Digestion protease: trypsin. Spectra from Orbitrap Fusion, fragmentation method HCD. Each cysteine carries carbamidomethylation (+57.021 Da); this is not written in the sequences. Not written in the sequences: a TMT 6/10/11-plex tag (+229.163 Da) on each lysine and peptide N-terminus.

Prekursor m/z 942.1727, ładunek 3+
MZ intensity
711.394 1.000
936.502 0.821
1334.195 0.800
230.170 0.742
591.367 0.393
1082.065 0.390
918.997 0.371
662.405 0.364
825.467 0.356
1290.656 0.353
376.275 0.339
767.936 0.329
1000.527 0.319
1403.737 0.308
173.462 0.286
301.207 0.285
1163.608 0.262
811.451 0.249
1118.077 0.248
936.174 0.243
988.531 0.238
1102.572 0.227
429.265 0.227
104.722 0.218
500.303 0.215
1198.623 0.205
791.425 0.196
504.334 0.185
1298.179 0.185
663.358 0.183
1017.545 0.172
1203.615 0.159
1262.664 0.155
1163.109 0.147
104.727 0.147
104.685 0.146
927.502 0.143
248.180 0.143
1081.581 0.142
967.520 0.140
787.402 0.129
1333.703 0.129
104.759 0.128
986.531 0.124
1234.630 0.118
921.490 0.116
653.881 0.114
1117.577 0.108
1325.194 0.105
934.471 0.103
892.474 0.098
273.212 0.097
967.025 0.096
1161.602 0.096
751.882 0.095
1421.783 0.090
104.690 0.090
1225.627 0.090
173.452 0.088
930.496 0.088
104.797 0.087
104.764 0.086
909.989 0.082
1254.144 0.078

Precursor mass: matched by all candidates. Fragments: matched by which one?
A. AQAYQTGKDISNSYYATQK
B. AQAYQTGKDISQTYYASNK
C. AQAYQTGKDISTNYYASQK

Choice C, AQAYQTGKDISTNYYASQK. Matched b and y ions: 22 for A, 21 for B and 30 for C.

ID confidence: 0.99
Assigned peaks:
b9++ 711.394
prec-NH3+++ 936.502
tag ion 230.170
y3+ 591.367
b15++ 1082.065
b13++ 918.997
y4+ 662.405
y5+ 825.467
y9+ 1290.656
y1+ 376.275
b10++ 767.936
b14++ 1000.527
y10+ 1403.737
b1+ 301.207
y16++ 13C 1163.608
b11++ 811.451
b16++ 13C 1118.077
prec-H2O+++ 936.174
y6+ 988.531
y7+ 1102.572
b2+ 429.265
b3+ 500.303
y17++ 1198.623
b5+ 791.425
y2+ 504.334
y14++ 1017.545
y8+ 1203.615
y18++ 1262.664
y16++ 1163.109
y15++ 1081.581
y13++ 13C 967.520
b8++ 653.881
b16++ 1117.577
b6+ 892.474
a1+ 273.212
y13++ 967.025
b9+ 1421.783
b13-H2O++ 909.989
y18-NH3++ 1254.144